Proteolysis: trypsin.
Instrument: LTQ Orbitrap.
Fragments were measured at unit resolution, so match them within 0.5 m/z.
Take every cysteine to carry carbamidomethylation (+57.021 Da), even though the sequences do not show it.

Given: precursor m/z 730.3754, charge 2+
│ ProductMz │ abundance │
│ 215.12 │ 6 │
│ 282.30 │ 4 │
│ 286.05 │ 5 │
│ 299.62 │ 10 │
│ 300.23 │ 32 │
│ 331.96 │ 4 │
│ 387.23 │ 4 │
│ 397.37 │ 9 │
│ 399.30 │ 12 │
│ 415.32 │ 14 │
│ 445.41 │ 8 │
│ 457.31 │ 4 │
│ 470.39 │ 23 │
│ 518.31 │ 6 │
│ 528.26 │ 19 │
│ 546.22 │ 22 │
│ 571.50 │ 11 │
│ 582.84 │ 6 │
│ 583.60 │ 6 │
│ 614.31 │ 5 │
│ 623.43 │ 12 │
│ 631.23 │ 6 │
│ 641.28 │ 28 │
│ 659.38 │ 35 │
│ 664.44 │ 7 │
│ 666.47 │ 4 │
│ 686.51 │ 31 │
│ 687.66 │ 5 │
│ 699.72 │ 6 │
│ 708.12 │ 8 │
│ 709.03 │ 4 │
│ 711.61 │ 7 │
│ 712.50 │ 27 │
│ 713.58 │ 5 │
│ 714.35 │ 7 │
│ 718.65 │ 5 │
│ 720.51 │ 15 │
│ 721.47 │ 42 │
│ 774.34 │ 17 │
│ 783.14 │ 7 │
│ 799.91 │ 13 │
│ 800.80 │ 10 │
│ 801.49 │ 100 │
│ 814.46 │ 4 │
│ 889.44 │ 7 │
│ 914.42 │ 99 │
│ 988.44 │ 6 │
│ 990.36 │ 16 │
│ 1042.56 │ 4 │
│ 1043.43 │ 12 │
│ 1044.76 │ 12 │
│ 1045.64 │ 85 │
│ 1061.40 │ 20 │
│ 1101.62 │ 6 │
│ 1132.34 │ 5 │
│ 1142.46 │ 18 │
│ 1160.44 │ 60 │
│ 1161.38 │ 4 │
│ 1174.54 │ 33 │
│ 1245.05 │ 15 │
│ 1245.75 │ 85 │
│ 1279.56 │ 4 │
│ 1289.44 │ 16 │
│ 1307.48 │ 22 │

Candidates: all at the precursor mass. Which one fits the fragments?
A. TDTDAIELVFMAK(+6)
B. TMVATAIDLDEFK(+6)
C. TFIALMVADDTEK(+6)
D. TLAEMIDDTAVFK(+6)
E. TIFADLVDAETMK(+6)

D - TLAEMIDDTAVFK(+6).

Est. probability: 99%
Assignments: y2 = 300.23; y3 = 399.30; y4 = 470.39; y5 = 571.50; y6 = 686.51; y7 = 801.49; y8 = 914.42; y9 = 1045.64; y10 = 1174.54; y11 = 1245.75; y11 2+ = 623.43; b2 = 215.12; b3 = 286.05; b4 = 415.32; b5 = 546.22; b6 = 659.38; b7 = 774.34; b8 = 889.44; b9 = 990.36; b10 = 1061.40; b11 = 1160.44; b12 = 1307.48; y2-H2O = 282.30; b4-H2O = 397.37; b5-H2O = 528.26; b6-H2O = 641.28; b10-H2O = 1043.43; b11-H2O = 1142.46; b12-H2O = 1289.44; a4 = 387.23; a5 = 518.31; a12 = 1279.56; precursor-H2O 2+ = 721.47; y6 iso1 = 687.66; b11 iso1 = 1161.38